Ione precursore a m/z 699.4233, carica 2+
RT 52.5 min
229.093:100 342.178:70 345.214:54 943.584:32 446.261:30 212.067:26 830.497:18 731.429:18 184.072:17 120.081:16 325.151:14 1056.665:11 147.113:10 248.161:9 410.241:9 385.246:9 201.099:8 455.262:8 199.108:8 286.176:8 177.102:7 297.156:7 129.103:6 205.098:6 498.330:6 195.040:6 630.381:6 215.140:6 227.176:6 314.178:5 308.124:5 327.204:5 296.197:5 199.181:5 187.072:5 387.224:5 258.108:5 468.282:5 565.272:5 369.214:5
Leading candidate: NNLILVTAITPTK
Estimated confidence: very high
PTMs: none
Monoisotopic mass: 1396.8290 Da
Precursor error: +2.2 ppm
Share of listed intensity explained: 81%
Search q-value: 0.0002
Order not shown by the fragments: A8-I9
Peak labels:
- 229.09: b2+
- 342.18: b3+
- 345.21: y3+
- 943.58: y9+
- 446.26: y4+
- 212.07: b2-NH3+
- 830.50: y8+
- 731.43: y7+
- 325.15: b3-NH3+
- 1056.67: y10+
- 147.11: y1+
- 248.16: y2+
- 385.25: int LVTA
- 201.10: a2+
- 455.26: b4+
- 199.11: int TP
- 286.18: int TAI
- 129.10: y1-H2O+
- 630.38: y6+
- 215.14: int IT
- 227.18: int LI
- 327.20: y3-H2O+
- 199.18: int LI-CO
- 387.22: int TAIT

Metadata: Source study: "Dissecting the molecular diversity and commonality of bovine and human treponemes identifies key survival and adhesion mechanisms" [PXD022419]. Experimental condition: organism: Treponema pedis; material: cell pellet. Enzymatic digestion was performed using trypsin. Instrument | Q Exactive.